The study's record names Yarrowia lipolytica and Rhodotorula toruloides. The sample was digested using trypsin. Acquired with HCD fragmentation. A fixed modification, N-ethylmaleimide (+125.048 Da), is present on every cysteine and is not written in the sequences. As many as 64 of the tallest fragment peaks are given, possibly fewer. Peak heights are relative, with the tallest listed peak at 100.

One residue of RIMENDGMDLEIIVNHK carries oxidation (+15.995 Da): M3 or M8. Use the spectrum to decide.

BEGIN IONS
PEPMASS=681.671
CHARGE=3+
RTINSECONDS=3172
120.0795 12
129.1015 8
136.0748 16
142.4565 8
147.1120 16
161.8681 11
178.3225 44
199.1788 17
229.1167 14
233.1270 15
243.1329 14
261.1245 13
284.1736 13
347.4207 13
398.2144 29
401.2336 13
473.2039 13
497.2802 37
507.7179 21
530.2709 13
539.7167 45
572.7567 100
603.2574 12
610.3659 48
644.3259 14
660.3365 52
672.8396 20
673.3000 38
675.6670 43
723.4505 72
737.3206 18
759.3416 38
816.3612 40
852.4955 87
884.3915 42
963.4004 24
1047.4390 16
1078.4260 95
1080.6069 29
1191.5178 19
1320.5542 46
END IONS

Assigned site M8: RIMENDGM[+15.9949]DLEIIVNHK. The ions b5+ at 644.3259, b6+ at 759.3416 and b7+ at 816.3612 fit M8 and not M3.

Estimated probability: 99%
Fragment annotation:
1078.4260 → b9+
852.4955 → y7+
723.4505 → y6+
660.3365 → precursor-CH4SO+++
610.3659 → y5+
1320.5542 → b11+
539.7167 → b9++
675.6670 → precursor-H2O+++
816.3612 → b7+
759.3416 → b6+
497.2802 → y4+
1080.6069 → y9+
398.2144 → y3+
963.4004 → b8+
1191.5178 → b10+
147.1120 → y1+
644.3259 → b5+
243.1329 → int LE
229.1167 → int DL
473.2039 → b8-H2O++
401.2336 → b3+
284.1736 → y2+
530.2709 → b4+
129.1015 → y1-H2O+